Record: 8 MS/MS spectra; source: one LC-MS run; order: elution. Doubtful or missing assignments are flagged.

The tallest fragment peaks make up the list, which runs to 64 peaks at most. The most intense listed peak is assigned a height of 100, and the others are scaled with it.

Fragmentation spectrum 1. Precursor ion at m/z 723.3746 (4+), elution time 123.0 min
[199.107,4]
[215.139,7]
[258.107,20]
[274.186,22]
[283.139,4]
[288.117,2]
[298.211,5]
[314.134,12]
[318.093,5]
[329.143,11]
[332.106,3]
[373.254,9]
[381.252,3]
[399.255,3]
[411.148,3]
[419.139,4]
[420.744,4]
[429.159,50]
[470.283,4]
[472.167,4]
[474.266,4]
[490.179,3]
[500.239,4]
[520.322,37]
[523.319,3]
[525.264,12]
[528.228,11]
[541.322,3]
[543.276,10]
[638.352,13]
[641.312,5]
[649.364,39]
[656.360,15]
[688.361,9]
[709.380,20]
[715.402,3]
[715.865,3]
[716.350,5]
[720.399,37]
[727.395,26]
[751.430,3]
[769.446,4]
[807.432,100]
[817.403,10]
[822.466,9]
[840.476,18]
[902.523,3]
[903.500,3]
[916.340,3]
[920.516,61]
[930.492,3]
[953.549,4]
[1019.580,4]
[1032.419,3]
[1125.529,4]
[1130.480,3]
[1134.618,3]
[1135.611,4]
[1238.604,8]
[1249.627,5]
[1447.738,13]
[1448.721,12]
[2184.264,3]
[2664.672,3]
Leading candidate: ADAATLLALLTSDDAPTDDVLSAEFVVR selected as M+1
Posterior probability: 99%
Could also be: none
Formula: C126H205N31O46; Theoretical neutral mass: 2888.4655 Da; Backbone bonds with an ion: 18 of 27
Matched peaks: internal PT = 199.107, internal TL = 215.139, b3 = 258.107, y2 = 274.186, internal SAE = 288.117, internal LLA = 298.211, internal PTD = 314.134, internal SDD = 318.093, b4 = 329.143, internal TDD = 332.106, y3 = 373.254, internal TSDD = 419.139, internal PTDD = 429.159, y4 = 520.322, b6-H2O = 525.264, internal PTDDV = 528.228, b6 = 543.276, b7-H2O = 638.352, internal PTDDVL = 641.312, y5 = 649.364, b7 = 656.360, b8-H2O = 709.380, y13-NH3++ = 715.865, y6 = 720.399, b8 = 727.395, y7 = 807.432, y15++ = 817.403, b9-H2O = 822.466, b9 = 840.476, y8 = 920.516, y9 = 1019.580, y10 = 1134.618, y11 = 1249.627, y13 = 1447.738

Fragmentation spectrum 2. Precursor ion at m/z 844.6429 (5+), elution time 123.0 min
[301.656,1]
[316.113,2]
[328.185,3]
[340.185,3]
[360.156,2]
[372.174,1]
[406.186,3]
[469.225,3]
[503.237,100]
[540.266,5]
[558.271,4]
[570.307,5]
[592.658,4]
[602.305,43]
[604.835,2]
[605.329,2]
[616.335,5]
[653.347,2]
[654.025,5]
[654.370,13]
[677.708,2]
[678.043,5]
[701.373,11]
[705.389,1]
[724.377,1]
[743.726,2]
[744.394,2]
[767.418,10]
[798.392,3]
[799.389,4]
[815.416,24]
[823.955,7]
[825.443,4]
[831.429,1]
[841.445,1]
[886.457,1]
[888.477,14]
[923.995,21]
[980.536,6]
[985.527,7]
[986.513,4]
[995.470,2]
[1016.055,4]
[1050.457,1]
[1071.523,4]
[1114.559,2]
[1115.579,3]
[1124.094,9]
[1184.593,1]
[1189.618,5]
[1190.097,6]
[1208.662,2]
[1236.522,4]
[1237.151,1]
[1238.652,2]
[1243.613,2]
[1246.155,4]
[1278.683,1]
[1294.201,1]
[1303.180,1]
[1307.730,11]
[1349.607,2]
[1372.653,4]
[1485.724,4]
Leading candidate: VVELEKPHYIVPEIEAIATDMLIQLEEEGLNVVPC[Carbamidomethyl]AR selected as M+2
Posterior probability: 95%
Could also be: none
Formula: C188H306N46O59S2; Theoretical neutral mass: 4216.1800 Da; Backbone bonds with an ion: 23 of 36
Matched peaks: y5++ = 301.656, internal EEG = 316.113, b3 = 328.185, internal PEI = 340.185, internal DML = 360.156, internal ELE = 372.174, y3 = 406.186, internal PEIE = 469.225, y4 = 503.237, internal PEIEA = 540.266, b5 = 570.307, b15+++ = 592.658, y5 = 602.305, b10++ = 604.835, b16+++ = 616.335, internal PEIEAI = 653.347, b17+++ = 654.025, b11++ = 654.370, b18+++ = 677.708, b18+++ isotope = 678.043, y6 = 701.373, b13++ = 767.418, y7-NH3 = 798.392, y7-NH3 isotope = 799.389, y7 = 815.416, b14++ = 823.955, b15++ = 888.477, b16++ = 923.995, b17++ = 980.536, y9 = 985.527, b18++ = 1016.055, y10 = 1114.559, b20-NH3++ = 1115.579, b20++ = 1124.094, b21++ = 1189.618, b10 = 1208.662, b22-H2O++ = 1237.151, y11 = 1243.613, b22++ = 1246.155, b23-NH3++ = 1294.201, b11 = 1307.730, y12 = 1372.653, y13 = 1485.724

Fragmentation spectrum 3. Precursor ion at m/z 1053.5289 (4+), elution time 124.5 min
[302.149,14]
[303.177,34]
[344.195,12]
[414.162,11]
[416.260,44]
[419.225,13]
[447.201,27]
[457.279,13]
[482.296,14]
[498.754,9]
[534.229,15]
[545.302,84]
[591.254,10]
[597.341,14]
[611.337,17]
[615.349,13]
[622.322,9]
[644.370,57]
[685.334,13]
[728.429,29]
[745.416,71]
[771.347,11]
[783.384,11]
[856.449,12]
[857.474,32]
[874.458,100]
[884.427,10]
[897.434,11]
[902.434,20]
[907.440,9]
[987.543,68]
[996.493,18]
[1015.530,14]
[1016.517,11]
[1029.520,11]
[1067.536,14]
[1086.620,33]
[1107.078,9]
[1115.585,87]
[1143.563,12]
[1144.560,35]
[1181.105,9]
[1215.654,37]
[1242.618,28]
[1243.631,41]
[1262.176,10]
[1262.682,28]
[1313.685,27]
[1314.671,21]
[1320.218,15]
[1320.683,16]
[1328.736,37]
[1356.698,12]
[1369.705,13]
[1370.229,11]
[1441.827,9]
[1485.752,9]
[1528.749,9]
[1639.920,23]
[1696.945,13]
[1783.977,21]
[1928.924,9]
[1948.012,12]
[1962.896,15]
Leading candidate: FVPLSALEGDNVASQSESM[Oxidation]PWYSGPTLLEVLETVEIQR selected as M+3
Posterior probability: 98%
Could also be: none
Formula: C187H291N45O63S; Theoretical neutral mass: 4207.0671 Da; Backbone bonds with an ion: 23 of 37
Matched peaks: y2 = 303.177, b3 = 344.195, y3 = 416.260, internal PWY = 447.201, b4 = 457.279, internal PLSAL = 482.296, internal PWYS = 534.229, y4 = 545.302, internal PWYSG = 591.254, b6-H2O = 597.341, internal PLSALE = 611.337, b6 = 615.349, y5 = 644.370, b7 = 728.429, y6 = 745.416, y7-H2O = 856.449, b8 = 857.474, y7 = 874.458, y8 = 987.543, b10 = 1029.520, y9 = 1086.620, y19-NH3++ = 1107.078, y19++ = 1115.585, b11 = 1143.563, b11 isotope = 1144.560, y10 = 1215.654, y11 = 1328.736, y12 = 1441.827, b15 = 1528.749, y14 = 1639.920, y15 = 1696.945, y16 = 1783.977

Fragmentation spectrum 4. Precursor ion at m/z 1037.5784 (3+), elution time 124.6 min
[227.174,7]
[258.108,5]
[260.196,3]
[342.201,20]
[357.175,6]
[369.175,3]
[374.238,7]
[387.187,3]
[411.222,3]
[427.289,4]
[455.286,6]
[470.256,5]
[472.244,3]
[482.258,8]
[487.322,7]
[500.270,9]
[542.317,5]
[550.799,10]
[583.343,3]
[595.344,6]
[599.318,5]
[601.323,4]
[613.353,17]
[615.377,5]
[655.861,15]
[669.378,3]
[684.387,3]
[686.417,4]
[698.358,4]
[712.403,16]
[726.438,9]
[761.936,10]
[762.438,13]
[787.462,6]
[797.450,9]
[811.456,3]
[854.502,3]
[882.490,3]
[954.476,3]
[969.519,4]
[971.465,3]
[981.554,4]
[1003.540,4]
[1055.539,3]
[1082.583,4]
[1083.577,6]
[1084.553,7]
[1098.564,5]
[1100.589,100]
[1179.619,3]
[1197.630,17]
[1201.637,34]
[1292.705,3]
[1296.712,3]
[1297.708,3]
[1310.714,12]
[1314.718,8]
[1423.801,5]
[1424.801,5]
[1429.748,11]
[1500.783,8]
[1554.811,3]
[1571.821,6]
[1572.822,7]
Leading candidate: no confident match

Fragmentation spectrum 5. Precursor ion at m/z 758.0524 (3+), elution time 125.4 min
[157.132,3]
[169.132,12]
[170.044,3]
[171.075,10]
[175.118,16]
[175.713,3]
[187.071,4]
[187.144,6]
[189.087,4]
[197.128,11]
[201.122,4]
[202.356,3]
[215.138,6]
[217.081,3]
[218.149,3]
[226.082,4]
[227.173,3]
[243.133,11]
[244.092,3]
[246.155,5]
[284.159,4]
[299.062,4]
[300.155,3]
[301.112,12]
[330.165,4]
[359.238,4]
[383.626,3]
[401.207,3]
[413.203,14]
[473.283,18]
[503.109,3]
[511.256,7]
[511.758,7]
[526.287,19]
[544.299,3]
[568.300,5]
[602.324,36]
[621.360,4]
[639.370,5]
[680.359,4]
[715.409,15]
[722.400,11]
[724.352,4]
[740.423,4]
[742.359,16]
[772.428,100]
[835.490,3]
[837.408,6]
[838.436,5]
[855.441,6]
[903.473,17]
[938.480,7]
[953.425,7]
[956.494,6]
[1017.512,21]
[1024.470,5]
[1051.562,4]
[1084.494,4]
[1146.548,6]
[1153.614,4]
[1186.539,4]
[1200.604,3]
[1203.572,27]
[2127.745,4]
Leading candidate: N[Deamidated]TPVSELITLGENMGLENLAR
Posterior probability: 99%
Could also be: none
Formula: C96H162N26O35S; Theoretical neutral mass: 2271.1417 Da; Mass error: -2.8 ppm; Backbone bonds with an ion: 16 of 20
Matched peaks: internal PV-CO = 169.132, y1 = 175.118, internal GE = 187.071, internal IT-CO = 187.144, a2 = 189.087, internal PV = 197.128, internal IT = 215.138, b2 = 217.081, internal EN-H2O = 226.082, internal LI = 227.173, internal EL = 243.133, internal EN = 244.092, y2 = 246.155, internal PVS = 284.159, internal LGE = 300.155, internal GEN = 301.112, internal SEL = 330.165, y3 = 359.238, b4 = 413.203, y4 = 473.283, internal PVSEL = 526.287, y5 = 602.324, internal PVSELI = 639.370, y6 = 715.409, b7-H2O = 724.352, b7 = 742.359, y7 = 772.428, b8 = 855.441, y8 = 903.473, b9-H2O = 938.480, b9 = 956.494, y9 = 1017.512, b10-H2O = 1051.562, y10 = 1146.548, y11-NH3 = 1186.539, y11 = 1203.572

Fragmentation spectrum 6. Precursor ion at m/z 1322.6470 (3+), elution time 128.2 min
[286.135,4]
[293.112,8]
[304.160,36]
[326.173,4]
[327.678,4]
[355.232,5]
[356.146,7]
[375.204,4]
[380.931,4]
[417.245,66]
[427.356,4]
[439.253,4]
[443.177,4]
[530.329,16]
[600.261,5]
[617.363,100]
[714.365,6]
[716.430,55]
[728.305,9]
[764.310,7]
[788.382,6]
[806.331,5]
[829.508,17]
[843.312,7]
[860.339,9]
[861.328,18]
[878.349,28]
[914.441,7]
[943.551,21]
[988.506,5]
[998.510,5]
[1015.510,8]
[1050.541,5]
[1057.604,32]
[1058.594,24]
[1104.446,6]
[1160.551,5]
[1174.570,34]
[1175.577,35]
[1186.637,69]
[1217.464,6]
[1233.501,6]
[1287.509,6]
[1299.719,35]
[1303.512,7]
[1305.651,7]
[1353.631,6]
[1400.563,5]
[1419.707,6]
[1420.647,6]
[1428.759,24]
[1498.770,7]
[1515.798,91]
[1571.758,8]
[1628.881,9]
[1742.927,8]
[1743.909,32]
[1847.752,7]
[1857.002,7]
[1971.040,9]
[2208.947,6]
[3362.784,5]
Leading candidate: EYLDENNPEESIGDLQFNLNISEIENNIVSLLER selected as M+3
Posterior probability: 55%
Could also be: EYLDENNPEESIGDLQFNLN[Deamidated]ISEIENNIVSLLER selected as M+2, 40%
Matched peaks for the leading candidate: b2 = 293.112, y2 = 304.160, internal PEE = 356.146, internal FNL = 375.204, y3 = 417.245, internal PEES = 443.177, y4 = 530.329, y5 = 617.363, y6 = 716.430, b6 = 764.310, y7 = 829.508, b7-H2O = 860.339, b7-NH3 = 861.328, b7 = 878.349, y8 = 943.551, y18-NH3++ = 1050.541, y9 = 1057.604, b9 = 1104.446, y10 = 1186.637, b10 = 1233.501, y11 = 1299.719, b11-NH3 = 1303.512, y12 = 1428.759, y13-NH3 = 1498.770, y13 = 1515.798, y14 = 1628.881, y15 = 1742.927

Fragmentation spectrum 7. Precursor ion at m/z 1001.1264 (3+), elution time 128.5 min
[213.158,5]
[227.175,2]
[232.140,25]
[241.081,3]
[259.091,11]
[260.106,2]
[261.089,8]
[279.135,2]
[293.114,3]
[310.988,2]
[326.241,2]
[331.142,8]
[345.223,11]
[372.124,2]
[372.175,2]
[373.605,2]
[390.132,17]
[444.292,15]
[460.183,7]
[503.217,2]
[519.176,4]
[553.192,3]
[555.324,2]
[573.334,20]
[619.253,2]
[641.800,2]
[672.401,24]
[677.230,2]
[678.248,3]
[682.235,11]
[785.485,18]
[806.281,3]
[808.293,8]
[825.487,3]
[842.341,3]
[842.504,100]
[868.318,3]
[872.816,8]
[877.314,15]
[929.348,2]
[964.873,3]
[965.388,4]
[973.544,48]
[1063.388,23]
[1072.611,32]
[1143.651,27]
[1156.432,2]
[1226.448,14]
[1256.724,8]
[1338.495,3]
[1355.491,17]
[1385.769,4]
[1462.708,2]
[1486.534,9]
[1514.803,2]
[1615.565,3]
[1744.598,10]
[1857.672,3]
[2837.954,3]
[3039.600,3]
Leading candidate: MQAEGC[Carbamidomethyl]EAWYEMEELAVMGIVEVLGR selected as M+1
Posterior probability: 99%
Could also be: none
Formula: C129H202N32O42S4; Theoretical neutral mass: 2999.3537 Da; Backbone bonds with an ion: 22 of 25
Matched peaks: internal IV = 213.158, y2 = 232.140, internal EE-H2O = 241.081, internal EE = 259.091, b2 = 260.106, internal EM = 261.089, b3 = 331.142, y3 = 345.223, internal EEL = 372.175, internal EME = 390.132, y4 = 444.292, b4 = 460.183, internal MEEL = 503.217, internal EMEE = 519.176, internal YEME = 553.192, y5-H2O = 555.324, y5 = 573.334, y6 = 672.401, b6 = 677.230, y7 = 785.485, b7 = 806.281, y8-NH3 = 825.487, y8 = 842.504, b8 = 877.314, y9 = 973.544, b9 = 1063.388, y10 = 1072.611, y11 = 1143.651, b10 = 1226.448, y12 = 1256.724, b11 = 1355.491, y13 = 1385.769, b12 = 1486.534, y14 = 1514.803, b13 = 1615.565, b14 = 1744.598, b15 = 1857.672

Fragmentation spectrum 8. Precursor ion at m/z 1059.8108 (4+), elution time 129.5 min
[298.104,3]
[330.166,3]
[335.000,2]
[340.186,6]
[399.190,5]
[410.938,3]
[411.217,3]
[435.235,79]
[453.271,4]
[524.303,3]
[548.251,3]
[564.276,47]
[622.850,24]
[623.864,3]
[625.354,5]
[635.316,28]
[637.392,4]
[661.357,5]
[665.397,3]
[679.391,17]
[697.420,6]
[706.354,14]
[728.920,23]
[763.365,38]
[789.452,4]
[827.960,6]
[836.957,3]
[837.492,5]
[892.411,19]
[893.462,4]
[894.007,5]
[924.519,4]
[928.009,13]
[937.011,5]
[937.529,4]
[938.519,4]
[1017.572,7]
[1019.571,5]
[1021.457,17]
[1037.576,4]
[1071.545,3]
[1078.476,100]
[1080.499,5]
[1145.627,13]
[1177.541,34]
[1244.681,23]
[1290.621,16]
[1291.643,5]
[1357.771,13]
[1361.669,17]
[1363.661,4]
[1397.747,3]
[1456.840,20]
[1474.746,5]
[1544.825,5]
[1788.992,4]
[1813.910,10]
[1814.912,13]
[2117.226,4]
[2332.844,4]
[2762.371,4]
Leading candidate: ATDLFLKDIQVLVSELSM[Oxidation]VEATPELLALVGEEGAAEPYR selected as M+3
Posterior probability: 90%
Could also be: none
Formula: C189H306N44O63S; Theoretical neutral mass: 4232.1814 Da; Backbone bonds with an ion: 22 of 38
Matched peaks: internal TDL = 330.166, internal PEL = 340.186, internal EATP = 399.190, y3 = 435.235, internal PELL = 453.271, y4 = 564.276, b11++ = 622.850, y5 = 635.316, internal PELLAL = 637.392, b6 = 661.357, b12++ = 679.391, y6 = 706.354, b13++ = 728.920, y7 = 763.365, b7 = 789.452, b15-H2O++ = 827.960, b15++ = 836.957, y8 = 892.411, b17-H2O++ = 928.009, b17++ = 937.011, b9 = 1017.572, y9 = 1021.457, y10 = 1078.476, b10 = 1145.627, y11 = 1177.541, b11 = 1244.681, y12 = 1290.621, b12 = 1357.771, y13 = 1361.669, b13 = 1456.840, y14 = 1474.746, y17 = 1813.910, y17 isotope = 1814.912

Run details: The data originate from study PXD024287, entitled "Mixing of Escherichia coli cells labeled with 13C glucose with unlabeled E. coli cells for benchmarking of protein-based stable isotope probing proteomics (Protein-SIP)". organism=Escherichia coli. Benchmark for protein-based stable isotope probing (Protein-SIP) algorithms. Escherichia coli was grown to near-complete labeling on M9 glucose in which 1% or 10% of the glucose was single-carbon (13C2) or fully labeled (13C1-6) 13C glucose, in triplicate cultures. Labeled cells were then mixed with unlabeled cells at fixed ratios (50% to 99% unlabeled) to test quantification of partial labeling. Recorded for this sample: strain: K-12; material: cell pellet; medium: M9 minimal medium with glucose. Enzyme used for proteolysis: trypsin. The peptide ions were fragmented by HCD; the mass spectrometer was Q Exactive Plus.